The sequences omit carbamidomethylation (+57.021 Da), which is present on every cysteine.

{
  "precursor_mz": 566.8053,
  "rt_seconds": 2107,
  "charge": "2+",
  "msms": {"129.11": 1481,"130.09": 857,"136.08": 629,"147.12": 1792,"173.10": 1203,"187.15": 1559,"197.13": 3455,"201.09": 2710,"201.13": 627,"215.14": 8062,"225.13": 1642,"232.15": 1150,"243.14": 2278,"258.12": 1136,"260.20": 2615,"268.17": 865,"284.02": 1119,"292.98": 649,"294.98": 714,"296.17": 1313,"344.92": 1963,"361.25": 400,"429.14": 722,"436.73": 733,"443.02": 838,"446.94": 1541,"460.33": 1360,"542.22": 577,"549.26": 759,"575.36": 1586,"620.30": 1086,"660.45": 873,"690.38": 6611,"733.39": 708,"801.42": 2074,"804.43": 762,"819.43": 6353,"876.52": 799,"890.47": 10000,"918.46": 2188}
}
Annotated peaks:
  918.46 y8
Best candidate: ITVEDN[Deamidated]SLLK
Reliability: 55%
Alternatives: ITVEDNSLLK selected as M+1 (5%)
Deamidation and a 13C precursor both add about 1 Da.
Observed mass: 1131.596 Da

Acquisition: This one is from Homo sapiens. Fragmentation technique: HCD.